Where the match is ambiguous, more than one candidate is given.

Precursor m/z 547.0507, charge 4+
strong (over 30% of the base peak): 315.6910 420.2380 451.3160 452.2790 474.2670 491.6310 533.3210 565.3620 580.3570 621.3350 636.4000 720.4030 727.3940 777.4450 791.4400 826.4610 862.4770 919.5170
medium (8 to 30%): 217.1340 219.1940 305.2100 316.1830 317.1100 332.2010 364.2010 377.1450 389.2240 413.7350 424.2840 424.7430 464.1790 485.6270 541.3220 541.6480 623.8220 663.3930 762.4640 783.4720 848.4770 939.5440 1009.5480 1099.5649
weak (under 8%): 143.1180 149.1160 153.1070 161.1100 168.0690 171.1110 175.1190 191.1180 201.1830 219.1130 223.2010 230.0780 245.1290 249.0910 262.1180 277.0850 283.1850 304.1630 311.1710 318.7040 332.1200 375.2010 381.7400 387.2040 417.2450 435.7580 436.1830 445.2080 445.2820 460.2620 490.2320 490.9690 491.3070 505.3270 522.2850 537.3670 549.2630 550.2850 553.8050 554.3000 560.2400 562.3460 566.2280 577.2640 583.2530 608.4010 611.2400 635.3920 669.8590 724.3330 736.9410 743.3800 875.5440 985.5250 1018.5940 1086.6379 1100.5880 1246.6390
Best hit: (+304.21)-FLAFSDNFLVM(+15.99)EK(+304.21) (99%)
PTMs: an iTRAQ 8-plex tag on the N-terminus, oxidation on M11 and an iTRAQ 8-plex tag on K13
Calculated mass: 2184.1750 Da
Backbone bonds with an ion: 11 of 12
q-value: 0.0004
From protein: Cathepsin propeptide inhibitor domain-containing protein (PTTT1_LOCUS478, A0A8J9SWT6)
Species: Phaeodactylum tricornutum
Precursor neutral mass: 2184.174 Da
Peak assignments: [(305.2100, "intact tag"), (317.1100, "internal SDN"), (332.2010, "y3-CH4SO^2"), (364.2010, "y3^2"), (375.2010, "internal NFL"), (377.1450, "internal DNF"), (413.7350, "y4^2"), (424.2840, "a1"), (451.3160, "y1"), (452.2790, "b1"), (464.1790, "internal FSDN"), (474.2670, "internal NFLV"), (537.3670, "a2"), (562.3460, "y2-H2O"), (565.3620, "b2"), (580.3570, "y2"), (608.4010, "a3"), (636.4000, "b3"), (663.3930, "y3-CH4SO"), (727.3940, "y3"), (762.4640, "y4-CH4SO"), (783.4720, "b4"), (826.4610, "y4"), (875.5440, "y5-CH4SO"), (939.5440, "y5"), (985.5250, "b6"), (1099.5649, "b7"), (1246.6390, "b8")]

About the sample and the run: Derived from Phaeodactylum tricornutum. Experimental condition: material: cells. The peptides come from proteins digested with trypsin. Acquired on LTQ Orbitrap Velos.